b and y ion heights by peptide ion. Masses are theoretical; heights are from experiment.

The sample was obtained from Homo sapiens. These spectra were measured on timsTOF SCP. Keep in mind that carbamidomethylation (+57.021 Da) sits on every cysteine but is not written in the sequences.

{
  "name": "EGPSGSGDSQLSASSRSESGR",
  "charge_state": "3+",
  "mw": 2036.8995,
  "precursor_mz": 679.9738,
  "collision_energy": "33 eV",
  "mzs": [284.124, 319.172, 428.178, 433.210, 468.728, 512.244, 568.786, 572.231, 676.332, 687.258, 762.356, 805.872, 834.383, 877.899, 902.349, 954.936, 1264.624],
  "intensities": [0.320, 0.073, 0.349, 0.189, 0.462, 0.673, 0.480, 0.233, 0.320, 0.236, 1.000, 0.491, 0.633, 0.338, 0.233, 0.466, 0.033],
  "label": ["b3+", "y3+", "b5+", "y8++", "y9++", "y10++", "y11++", "b7+", "y13++", "b8+", "y15++", "y16++", "y17++", "y18++", "b10+", "y20++", "y12+"]
}

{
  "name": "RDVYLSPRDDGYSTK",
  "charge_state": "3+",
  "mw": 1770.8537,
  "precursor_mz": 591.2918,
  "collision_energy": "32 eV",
  "mzs": [248.160, 272.135, 335.193, 367.695, 371.204, 471.220, 494.272, 519.746, 534.267, 551.786, 555.277, 563.262, 609.299, 637.810, 647.351, 701.336, 719.341, 734.383, 762.857, 785.331, 808.384, 813.381, 831.436],
  "intensities": [0.373, 0.687, 0.871, 0.224, 0.587, 0.478, 0.597, 0.542, 0.836, 0.438, 0.597, 0.502, 1.000, 0.308, 0.378, 0.104, 0.537, 0.204, 0.562, 0.343, 0.373, 0.532, 0.627],
  "label": ["y2+", "b2+", "y3+", "b6++", "b3+", "y8++", "b8++", "y9++", "b4+", "b9++", "y5+", "y10++", "b10++", "b11++", "b5+", "y12++", "b12++", "b6+", "b13++", "y7+", "y14++", "b14++", "b7+"]
}

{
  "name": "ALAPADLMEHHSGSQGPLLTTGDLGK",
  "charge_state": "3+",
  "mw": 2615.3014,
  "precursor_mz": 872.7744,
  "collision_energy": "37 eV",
  "mzs": [353.218, 424.255, 507.795, 590.314, 652.366, 783.407, 852.937, 1014.583, 1039.520, 1132.552, 1181.079, 1216.597],
  "intensities": [0.609, 0.436, 0.058, 1.000, 0.064, 0.244, 0.551, 0.301, 0.641, 0.295, 0.058, 0.622],
  "label": ["b4+", "b5+", "y10++", "y6+", "b7+", "b8+", "y17++", "y10+", "y20++", "y22++", "y23++", "y24++"]
}

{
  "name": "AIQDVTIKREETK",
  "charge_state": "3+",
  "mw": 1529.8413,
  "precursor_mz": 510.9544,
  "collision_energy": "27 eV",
  "mzs": [428.214, 452.267, 502.790, 506.246, 527.282, 609.838, 662.347, 673.867, 903.526, 1004.573],
  "intensities": [0.421, 0.322, 0.850, 0.714, 0.679, 0.807, 0.657, 1.000, 0.557, 0.436],
  "label": ["b4+", "y7++", "y8++", "y4+", "b5+", "y10++", "y5+", "y11++", "y7+", "y8+"]
}

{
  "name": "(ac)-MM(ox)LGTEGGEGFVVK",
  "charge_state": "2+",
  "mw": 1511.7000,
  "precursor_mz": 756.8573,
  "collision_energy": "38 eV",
  "mzs": [246.181, 321.094, 345.250, 434.178, 491.199, 492.318, 549.340, 592.247, 678.382, 721.290, 735.404, 778.311, 792.425, 835.332, 921.468, 1021.396, 1022.515, 1079.537, 1192.621],
  "intensities": [0.278, 1.000, 0.264, 0.276, 0.298, 0.054, 0.293, 0.253, 0.386, 0.170, 0.420, 0.185, 0.847, 0.176, 0.315, 0.210, 0.199, 0.162, 0.134],
  "label": ["y2+", "b2+", "y3+", "b3+", "b4+", "y4+", "y5+", "b5+", "y6+", "b6+", "y7+", "b7+", "y8+", "b8+", "y9+", "b10+", "y10+", "y11+", "y12+"]
}

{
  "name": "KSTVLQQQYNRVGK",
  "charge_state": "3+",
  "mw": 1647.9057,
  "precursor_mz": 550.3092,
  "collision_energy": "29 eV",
  "mzs": [265.171, 496.767, 529.334, 560.797, 573.347, 617.339, 657.393, 666.873, 717.397, 736.410, 751.907, 760.913, 785.452, 864.469, 913.510, 992.527, 1120.586],
  "intensities": [1.000, 0.572, 0.645, 0.452, 0.645, 0.729, 0.572, 0.783, 0.500, 0.632, 0.693, 0.759, 0.500, 0.632, 0.663, 0.518, 0.608],
  "label": ["b5++", "y8++", "b5+", "y9++", "y5+", "y10++", "b6+", "y11++", "y12++", "y6+", "b13++", "y13++", "b7+", "y7+", "b8+", "y8+", "y9+"]
}

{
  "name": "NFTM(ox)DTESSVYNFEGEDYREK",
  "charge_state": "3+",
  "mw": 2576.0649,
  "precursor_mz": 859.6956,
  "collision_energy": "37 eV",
  "mzs": [262.119, 363.166, 432.257, 510.202, 595.320, 625.229, 643.786, 725.318, 726.276, 774.852, 818.368, 839.389, 861.884, 896.411, 926.405, 976.929, 1034.443, 1107.960, 1151.466, 1158.484, 1172.522],
  "intensities": [0.427, 0.497, 0.435, 0.579, 0.331, 0.062, 1.000, 0.704, 0.697, 0.166, 0.352, 0.828, 0.331, 0.290, 0.607, 0.517, 0.814, 0.779, 0.283, 0.704, 0.483],
  "label": ["b2+", "b3+", "y3+", "b4+", "y4+", "b5+", "y10++", "y11++", "b6+", "y12++", "y13++", "y6+", "y14++", "y7+", "y15++", "y16++", "y17++", "y18++", "b19++", "y19++", "y9+"]
}

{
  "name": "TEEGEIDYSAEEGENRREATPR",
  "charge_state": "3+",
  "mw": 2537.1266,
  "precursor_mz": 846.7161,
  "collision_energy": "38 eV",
  "mzs": [360.140, 417.162, 546.204, 573.299, 593.308, 774.315, 882.917, 996.972, 999.544, 1061.493, 1090.004, 1154.525],
  "intensities": [0.689, 1.000, 0.613, 0.882, 0.933, 0.555, 0.647, 0.756, 0.706, 0.958, 0.790, 0.866],
  "label": ["b3+", "b4+", "b5+", "y5+", "y10++", "b7+", "y15++", "y17++", "y8+", "y18++", "y19++", "y20++"]
}